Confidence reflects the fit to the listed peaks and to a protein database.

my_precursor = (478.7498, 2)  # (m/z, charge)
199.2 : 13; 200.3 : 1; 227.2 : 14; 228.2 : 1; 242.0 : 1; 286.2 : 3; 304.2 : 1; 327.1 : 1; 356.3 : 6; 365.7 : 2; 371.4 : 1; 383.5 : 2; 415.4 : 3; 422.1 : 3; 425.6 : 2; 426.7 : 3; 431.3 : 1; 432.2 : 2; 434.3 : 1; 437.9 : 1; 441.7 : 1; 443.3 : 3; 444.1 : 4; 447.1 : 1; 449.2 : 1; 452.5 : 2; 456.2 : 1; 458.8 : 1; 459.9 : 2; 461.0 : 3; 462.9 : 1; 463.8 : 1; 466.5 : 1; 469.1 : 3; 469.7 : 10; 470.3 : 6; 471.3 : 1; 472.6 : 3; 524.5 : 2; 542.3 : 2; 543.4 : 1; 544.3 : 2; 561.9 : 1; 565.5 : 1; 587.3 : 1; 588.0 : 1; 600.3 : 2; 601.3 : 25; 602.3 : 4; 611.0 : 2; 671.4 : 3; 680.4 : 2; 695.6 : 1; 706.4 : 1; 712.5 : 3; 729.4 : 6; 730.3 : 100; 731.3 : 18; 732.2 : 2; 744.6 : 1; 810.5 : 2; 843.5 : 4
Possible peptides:
  LLEGEETR[Label:13C(6)15N(4)] [very high]
Explained intensity: 71%
Bonds covered: 6 of 7
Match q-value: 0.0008
Precursor neutral mass: 955.485 Da
Peak assignments:
199.2 : 13 a2; 200.3 : 1 ?; 227.2 : 14 b2; 228.2 : 1 ?; 242.0 : 1 ?; 286.2 : 3 y2; 304.2 : 1 ?; 327.1 : 1 ?; 356.3 : 6 b3; 365.7 : 2 y6 2+; 371.4 : 1 ?; 383.5 : 2 ?; 415.4 : 3 y3; 422.1 : 3 ?; 425.6 : 2 ?; 426.7 : 3 ?; 431.3 : 1 ?; 432.2 : 2 ?; 434.3 : 1 ?; 437.9 : 1 ?; 441.7 : 1 ?; 443.3 : 3 ?; 444.1 : 4 ?; 447.1 : 1 ?; 449.2 : 1 ?; 452.5 : 2 ?; 456.2 : 1 ?; 458.8 : 1 ?; 459.9 : 2 ?; 461.0 : 3 ?; 462.9 : 1 ?; 463.8 : 1 ?; 466.5 : 1 ?; 469.1 : 3 ?; 469.7 : 10 prec-H2O 2+; 470.3 : 6 ?; 471.3 : 1 ?; 472.6 : 3 ?; 524.5 : 2 ?; 542.3 : 2 ?; 543.4 : 1 ?; 544.3 : 2 y4; 561.9 : 1 ?; 565.5 : 1 ?; 587.3 : 1 ?; 588.0 : 1 ?; 600.3 : 2 ?; 601.3 : 25 y5; 602.3 : 4 y5 iso1; 611.0 : 2 ?; 671.4 : 3 b6; 680.4 : 2 ?; 695.6 : 1 ?; 706.4 : 1 ?; 712.5 : 3 y6-H2O; 729.4 : 6 ?; 730.3 : 100 y6; 731.3 : 18 y6 iso1; 732.2 : 2 ?; 744.6 : 1 ?; 810.5 : 2 ?; 843.5 : 4 y7

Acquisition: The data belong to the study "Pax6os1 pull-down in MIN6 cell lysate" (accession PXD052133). Derived from Mus musculus. enzyme=trypsin. The fragmentation method was CID, and the measurements were made on Orbitrap Fusion. Fragment m/z values are accurate only to about 0.5.